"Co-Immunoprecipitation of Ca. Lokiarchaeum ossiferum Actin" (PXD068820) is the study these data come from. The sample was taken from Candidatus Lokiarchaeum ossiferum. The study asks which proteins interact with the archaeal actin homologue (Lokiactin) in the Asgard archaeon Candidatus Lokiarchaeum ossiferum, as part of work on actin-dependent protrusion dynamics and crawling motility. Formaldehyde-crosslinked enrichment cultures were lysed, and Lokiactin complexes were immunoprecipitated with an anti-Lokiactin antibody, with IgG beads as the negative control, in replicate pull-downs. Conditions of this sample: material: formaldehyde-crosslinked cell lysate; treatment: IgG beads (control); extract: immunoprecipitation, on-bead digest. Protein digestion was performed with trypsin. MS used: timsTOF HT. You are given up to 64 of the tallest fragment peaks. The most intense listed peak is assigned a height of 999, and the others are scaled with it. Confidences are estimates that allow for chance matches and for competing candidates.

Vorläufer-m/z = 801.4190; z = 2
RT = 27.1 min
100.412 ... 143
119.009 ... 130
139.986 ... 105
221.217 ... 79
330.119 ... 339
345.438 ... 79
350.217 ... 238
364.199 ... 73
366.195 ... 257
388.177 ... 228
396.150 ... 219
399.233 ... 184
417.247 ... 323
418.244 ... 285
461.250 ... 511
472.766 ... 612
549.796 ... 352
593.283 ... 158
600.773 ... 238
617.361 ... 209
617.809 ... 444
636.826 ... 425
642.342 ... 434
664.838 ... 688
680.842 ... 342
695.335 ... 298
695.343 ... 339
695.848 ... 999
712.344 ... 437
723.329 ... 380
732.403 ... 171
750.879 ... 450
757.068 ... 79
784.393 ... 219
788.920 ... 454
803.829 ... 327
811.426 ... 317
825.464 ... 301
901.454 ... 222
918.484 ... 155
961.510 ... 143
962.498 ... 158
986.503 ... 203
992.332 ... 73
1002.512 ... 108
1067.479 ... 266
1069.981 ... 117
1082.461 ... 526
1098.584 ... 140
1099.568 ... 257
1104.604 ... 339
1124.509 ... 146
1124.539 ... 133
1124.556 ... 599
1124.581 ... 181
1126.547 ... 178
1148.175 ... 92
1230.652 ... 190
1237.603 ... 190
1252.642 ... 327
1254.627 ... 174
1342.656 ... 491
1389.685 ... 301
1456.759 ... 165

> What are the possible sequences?
1. LVHQYTQDISGNVK: near certain

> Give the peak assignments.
{"y10": 1124.556, "b4-NH3": 461.250, "y11-H2O++": 617.809, "y12++": 695.343, "y4": 417.247, "y12": 1389.685, "b3": 350.217, "y6": 617.361, "y4-H2O": 399.233, "y7": 732.403, "y9": 961.510}

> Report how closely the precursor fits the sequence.
A theoretical m/z of 801.4177 puts the error at +1.6 ppm.